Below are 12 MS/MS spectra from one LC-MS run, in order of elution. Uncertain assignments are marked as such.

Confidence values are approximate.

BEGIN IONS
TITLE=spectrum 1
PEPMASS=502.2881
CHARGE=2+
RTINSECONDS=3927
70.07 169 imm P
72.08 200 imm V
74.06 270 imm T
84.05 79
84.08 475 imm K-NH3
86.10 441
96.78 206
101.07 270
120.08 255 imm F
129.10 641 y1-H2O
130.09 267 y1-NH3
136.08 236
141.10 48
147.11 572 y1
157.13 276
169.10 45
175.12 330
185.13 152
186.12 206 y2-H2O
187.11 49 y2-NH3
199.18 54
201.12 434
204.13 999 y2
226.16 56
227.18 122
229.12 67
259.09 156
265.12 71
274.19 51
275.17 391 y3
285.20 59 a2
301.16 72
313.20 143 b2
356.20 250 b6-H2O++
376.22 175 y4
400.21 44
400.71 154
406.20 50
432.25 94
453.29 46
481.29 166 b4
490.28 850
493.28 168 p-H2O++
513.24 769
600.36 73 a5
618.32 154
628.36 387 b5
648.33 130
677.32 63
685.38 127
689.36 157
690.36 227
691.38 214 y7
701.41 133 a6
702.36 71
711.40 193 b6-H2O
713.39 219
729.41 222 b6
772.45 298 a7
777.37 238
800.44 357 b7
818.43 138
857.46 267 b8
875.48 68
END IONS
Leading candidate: (cam)-RVPAFTAGK [moderate]

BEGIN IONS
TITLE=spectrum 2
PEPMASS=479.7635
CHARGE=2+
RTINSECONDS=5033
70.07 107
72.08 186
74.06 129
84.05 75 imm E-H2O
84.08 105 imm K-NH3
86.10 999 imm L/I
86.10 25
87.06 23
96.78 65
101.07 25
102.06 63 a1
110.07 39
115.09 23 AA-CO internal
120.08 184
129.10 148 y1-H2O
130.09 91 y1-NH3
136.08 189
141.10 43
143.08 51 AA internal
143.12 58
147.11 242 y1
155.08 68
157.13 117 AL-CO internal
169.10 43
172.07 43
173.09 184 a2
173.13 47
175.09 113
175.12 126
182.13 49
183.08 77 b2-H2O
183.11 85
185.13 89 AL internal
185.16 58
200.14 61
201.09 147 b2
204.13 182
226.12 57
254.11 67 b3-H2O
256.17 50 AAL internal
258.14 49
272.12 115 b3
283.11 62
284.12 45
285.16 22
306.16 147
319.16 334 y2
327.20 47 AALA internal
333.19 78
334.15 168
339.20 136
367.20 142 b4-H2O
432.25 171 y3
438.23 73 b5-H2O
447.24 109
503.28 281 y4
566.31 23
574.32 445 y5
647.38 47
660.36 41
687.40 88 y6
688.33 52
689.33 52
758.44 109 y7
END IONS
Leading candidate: EAALAAID(cam)K [moderate]

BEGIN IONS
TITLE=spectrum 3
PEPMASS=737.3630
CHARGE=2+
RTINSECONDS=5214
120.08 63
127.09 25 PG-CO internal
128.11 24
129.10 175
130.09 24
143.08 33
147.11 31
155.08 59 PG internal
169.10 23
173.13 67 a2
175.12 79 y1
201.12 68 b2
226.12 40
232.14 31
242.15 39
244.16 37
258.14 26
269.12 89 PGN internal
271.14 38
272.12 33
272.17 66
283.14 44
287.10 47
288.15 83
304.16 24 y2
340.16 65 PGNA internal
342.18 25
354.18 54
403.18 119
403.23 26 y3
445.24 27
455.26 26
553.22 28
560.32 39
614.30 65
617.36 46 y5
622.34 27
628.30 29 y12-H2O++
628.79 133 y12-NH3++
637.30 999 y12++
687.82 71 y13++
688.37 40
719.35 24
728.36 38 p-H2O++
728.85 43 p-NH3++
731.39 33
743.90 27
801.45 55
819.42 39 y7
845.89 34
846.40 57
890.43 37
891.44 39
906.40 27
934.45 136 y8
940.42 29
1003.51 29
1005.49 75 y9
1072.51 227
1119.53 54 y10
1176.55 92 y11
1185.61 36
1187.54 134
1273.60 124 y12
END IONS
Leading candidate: VTPGNAS(fo)SDTIVER [high]
Monoisotopic mass: 1472.7107 Da; Precursor mass error: +0.5 ppm

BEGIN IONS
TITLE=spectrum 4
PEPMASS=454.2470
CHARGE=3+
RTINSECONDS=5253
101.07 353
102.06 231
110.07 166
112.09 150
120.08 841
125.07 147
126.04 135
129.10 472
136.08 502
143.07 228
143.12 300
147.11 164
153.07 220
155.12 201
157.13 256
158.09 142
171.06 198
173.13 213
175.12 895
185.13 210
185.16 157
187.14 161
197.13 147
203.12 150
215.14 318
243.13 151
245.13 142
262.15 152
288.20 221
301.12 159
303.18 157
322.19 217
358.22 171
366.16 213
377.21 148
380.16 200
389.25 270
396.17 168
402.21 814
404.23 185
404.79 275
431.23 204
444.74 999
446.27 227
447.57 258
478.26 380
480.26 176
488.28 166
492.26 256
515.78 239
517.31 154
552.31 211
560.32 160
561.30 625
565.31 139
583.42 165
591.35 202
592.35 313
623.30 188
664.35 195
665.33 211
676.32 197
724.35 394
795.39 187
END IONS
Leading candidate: unassigned

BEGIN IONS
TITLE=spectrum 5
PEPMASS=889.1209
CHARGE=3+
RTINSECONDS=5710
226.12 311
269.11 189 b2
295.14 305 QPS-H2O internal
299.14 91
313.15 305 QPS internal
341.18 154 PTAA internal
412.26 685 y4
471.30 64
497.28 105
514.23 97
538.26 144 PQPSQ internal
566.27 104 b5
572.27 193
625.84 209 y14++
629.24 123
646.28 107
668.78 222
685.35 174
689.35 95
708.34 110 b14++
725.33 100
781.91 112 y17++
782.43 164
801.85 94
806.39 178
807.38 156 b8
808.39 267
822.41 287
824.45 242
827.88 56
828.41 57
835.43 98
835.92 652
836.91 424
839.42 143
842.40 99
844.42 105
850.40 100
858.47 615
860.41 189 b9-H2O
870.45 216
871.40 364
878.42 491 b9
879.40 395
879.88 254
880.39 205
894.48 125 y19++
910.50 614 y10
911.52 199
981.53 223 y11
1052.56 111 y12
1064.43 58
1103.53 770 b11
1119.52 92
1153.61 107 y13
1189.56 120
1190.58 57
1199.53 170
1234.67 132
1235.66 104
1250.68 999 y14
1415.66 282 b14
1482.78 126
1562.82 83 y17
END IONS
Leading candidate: MHPISPGSAPQPSQPTAAP(ox)TAAAAPPAK [very low]

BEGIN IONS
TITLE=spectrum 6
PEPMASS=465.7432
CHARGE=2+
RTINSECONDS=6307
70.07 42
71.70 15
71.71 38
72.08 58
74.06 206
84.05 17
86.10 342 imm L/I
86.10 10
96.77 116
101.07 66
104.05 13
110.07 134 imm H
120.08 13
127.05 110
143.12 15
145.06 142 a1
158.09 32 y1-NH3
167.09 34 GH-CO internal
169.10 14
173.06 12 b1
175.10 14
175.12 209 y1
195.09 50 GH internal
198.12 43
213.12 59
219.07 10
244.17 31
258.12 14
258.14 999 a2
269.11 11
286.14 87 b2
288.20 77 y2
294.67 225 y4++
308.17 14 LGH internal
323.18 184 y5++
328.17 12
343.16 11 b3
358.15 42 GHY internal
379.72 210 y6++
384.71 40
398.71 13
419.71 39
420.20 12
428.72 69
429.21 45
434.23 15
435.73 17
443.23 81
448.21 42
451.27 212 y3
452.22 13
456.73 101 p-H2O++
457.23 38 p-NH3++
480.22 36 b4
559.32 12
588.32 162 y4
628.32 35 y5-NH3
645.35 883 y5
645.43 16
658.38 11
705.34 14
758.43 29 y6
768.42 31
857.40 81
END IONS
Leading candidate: (cam)-DLGHYLR [moderate] or D(cam)LGHYLR [very low]

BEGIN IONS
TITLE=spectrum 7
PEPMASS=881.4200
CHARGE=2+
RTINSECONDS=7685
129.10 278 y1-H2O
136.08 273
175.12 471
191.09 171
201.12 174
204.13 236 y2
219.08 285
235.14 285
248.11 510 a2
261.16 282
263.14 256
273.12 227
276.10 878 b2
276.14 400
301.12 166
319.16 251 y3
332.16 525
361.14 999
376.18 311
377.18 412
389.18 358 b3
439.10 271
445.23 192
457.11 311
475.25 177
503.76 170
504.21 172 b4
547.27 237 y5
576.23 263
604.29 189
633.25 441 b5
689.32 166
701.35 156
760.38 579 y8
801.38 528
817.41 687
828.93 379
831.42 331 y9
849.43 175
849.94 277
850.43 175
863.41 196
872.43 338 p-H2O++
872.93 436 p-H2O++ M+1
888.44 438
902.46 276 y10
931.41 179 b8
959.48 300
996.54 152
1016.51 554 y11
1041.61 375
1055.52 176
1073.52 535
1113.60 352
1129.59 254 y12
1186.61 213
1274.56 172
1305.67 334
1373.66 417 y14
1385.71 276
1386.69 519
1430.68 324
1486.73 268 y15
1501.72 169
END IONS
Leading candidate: (cam)-M(ox)AIDEINAAGGVEVDGK [very low] or M(ox)AIDEINAAGGVEVD(cam)GK [very low] or M(ox)AIDEINAAGGVEVDGK(cam) [very low]

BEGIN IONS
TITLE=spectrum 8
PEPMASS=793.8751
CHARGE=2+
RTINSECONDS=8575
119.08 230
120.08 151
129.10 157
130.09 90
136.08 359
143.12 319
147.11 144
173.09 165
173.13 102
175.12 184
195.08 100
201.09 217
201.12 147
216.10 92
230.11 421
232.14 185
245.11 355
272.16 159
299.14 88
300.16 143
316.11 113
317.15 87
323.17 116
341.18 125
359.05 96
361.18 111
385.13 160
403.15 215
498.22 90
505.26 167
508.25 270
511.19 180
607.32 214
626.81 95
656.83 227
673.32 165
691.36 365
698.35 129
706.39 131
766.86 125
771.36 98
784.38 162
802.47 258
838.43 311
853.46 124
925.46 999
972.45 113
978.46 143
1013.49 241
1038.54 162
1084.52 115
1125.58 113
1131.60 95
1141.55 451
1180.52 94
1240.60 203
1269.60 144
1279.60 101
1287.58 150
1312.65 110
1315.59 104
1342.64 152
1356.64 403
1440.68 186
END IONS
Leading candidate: not identified

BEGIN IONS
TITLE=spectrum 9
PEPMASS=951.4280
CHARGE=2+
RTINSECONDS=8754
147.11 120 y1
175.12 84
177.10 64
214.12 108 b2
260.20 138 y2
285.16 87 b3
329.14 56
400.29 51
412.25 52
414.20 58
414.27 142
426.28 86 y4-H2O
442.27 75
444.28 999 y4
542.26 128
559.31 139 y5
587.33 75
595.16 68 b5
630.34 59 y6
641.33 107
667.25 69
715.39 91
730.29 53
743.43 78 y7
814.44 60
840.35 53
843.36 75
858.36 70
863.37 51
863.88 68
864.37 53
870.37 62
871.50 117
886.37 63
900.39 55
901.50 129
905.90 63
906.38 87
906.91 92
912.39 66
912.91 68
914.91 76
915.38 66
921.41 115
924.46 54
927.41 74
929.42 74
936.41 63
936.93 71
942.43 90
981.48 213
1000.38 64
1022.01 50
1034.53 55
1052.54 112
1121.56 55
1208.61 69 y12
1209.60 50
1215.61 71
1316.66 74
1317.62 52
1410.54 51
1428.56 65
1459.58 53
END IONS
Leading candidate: VNAEQVSSYGALADPSLK + an iron(III) ion in place of three protons (+52.911 Da) (site open) [high]

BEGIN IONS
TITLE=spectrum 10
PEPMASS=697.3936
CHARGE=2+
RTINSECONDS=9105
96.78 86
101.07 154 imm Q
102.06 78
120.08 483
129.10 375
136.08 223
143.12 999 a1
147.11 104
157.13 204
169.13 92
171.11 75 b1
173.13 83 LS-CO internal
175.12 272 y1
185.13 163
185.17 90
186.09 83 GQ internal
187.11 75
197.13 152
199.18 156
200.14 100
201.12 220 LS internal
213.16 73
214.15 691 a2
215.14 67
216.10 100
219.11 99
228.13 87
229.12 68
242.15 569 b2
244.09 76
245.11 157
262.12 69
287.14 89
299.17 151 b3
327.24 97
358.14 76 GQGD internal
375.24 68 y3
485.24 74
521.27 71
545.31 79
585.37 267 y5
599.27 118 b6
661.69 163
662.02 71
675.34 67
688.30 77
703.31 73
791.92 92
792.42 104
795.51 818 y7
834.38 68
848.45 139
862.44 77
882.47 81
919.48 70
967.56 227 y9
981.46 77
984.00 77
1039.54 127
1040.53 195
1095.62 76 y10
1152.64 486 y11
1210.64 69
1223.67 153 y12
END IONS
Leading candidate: (cam)-LAGQGDPLPLSLR [high]
Monoisotopic mass: 1392.7725 Da; Precursor mass error: +0.1 ppm

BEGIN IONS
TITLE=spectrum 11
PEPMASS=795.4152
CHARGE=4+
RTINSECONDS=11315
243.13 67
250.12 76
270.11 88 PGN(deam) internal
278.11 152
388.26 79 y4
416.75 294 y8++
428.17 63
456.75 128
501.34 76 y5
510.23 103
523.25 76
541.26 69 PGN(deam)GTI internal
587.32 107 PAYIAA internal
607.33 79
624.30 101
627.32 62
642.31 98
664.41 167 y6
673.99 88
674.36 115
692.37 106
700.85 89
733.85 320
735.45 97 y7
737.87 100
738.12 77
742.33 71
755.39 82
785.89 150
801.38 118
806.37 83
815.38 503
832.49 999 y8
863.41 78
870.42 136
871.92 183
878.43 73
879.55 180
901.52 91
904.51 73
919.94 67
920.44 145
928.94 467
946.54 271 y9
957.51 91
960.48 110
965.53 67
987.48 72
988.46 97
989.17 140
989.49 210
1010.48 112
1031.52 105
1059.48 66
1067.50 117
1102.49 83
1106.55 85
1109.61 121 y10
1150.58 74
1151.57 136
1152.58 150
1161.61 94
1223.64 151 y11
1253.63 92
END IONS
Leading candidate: LVPGN(deam)GTITINGRPGDNYLNYNPAYIAAVK via the M+2 peak [low] or LVPGNGTITIN(deam)GRPGDNYLNYNPAYIAAVK via the M+2 peak [very low] or LVPGNGTITINGRPGDN(deam)YLNYNPAYIAAVK via the M+2 peak [very low]

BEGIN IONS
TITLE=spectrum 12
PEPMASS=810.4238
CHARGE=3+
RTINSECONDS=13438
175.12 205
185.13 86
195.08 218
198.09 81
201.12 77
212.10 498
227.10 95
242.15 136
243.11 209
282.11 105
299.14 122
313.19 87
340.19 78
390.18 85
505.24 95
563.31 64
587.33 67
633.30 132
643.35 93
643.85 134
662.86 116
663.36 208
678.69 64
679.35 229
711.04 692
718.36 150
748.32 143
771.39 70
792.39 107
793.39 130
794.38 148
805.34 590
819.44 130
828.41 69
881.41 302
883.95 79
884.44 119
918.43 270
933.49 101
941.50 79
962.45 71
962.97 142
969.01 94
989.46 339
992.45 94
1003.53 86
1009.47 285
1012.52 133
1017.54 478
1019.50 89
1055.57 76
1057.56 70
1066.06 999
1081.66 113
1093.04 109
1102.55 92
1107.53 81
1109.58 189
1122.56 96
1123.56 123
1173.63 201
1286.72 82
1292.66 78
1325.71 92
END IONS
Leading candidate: none found

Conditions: Sample conditions: organism: Synechococcus; treatment: cyanophage infection. Peptides were produced with trypsin as the protease. Which instrument and fragmentation? Q Exactive and HCD.